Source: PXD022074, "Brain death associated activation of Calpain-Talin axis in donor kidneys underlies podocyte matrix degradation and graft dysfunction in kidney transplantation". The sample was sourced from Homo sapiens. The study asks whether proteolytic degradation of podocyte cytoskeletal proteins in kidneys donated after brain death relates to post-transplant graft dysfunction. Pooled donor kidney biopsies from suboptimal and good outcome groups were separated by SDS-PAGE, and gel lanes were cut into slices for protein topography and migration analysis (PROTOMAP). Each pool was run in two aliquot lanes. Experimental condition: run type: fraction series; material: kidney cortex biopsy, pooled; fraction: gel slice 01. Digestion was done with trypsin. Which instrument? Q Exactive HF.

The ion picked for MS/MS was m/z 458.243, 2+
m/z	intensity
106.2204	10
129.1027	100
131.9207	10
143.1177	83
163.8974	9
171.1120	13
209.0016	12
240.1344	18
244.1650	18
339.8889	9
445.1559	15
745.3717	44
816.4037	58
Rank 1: VADEEKPK
Probability correct: 0.90
Mods: none; Elemental formula: C39H66N10O15; Calculated monoisotopic mass: 914.4709 Da; Explained intensity: 83%; Bonds covered: 3 of 7; Protein: E3 ubiquitin-protein ligase UBR4 (UBR4, Q5T4S7); Location: 1777-1784; Precursor neutral mass: 914.471 Da; Order not shown by the fragments: D3-K6, P7-K8
Explained peaks:
* 129.1027 = y1-H2O
* 143.1177 = a2
* 816.4037 = y7
* 745.3717 = y6
* 244.1650 = y2
* 445.1559 = internal ADEE
* 171.1120 = b2